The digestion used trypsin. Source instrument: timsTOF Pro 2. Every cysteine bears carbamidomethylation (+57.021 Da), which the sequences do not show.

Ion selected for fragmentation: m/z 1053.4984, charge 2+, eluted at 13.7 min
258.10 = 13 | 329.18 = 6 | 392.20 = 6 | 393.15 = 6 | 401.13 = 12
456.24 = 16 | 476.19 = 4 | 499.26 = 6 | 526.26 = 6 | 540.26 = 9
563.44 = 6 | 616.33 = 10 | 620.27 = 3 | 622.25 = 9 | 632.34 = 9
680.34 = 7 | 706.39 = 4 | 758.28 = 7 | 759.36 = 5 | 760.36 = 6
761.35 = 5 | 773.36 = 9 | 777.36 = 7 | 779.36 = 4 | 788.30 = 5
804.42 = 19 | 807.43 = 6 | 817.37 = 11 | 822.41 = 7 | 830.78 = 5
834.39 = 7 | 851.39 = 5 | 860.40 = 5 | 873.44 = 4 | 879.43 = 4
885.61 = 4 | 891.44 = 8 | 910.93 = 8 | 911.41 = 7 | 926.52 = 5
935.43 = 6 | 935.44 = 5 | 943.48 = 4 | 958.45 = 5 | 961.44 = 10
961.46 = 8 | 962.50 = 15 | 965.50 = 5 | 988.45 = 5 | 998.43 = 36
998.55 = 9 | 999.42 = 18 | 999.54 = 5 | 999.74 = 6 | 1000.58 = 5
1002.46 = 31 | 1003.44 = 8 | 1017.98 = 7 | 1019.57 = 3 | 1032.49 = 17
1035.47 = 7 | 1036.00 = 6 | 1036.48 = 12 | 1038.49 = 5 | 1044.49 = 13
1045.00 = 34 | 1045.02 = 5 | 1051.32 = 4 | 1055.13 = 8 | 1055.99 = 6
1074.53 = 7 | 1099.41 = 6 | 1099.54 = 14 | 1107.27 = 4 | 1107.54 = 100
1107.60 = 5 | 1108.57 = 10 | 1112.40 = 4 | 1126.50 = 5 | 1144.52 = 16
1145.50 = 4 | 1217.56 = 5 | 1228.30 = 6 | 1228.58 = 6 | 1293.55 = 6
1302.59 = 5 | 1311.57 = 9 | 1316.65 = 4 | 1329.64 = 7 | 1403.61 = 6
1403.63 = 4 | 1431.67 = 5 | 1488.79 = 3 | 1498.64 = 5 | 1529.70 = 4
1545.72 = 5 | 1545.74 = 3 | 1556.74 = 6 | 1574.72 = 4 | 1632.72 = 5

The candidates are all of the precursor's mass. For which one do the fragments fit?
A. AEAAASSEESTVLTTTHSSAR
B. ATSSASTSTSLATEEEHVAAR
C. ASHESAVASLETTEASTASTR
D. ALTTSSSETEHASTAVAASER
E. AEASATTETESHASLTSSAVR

D (ALTTSSSETEHASTAVAASER). Compare the matched b and y ions: 2 for A, 1 for B, 2 for C, 18 for D and 1 for E.

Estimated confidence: near certain
Fragment annotation: precursor-NH3(2+) (1045.00), y8 (804.42), b5-H2O (456.24), b11 (1144.52), y10 (962.50), y11 (1099.54), precursor-H2O(2+) (1044.49), y19(2+) (961.44), y15(2+) (773.36), y6 (632.34), y9 (891.44), y18(2+) (910.93), b8 (777.36), y20(2+) (1017.98), y13 (1329.64), y12 (1228.58), int VAAS (329.18), y17-H2O(2+) (851.39), y15 (1545.72), y17(2+) (860.40), b11-H2O (1126.50), y16 (1632.72), b13 (1302.59), b8-H2O (759.36), y9-H2O (873.44), b14 (1403.63)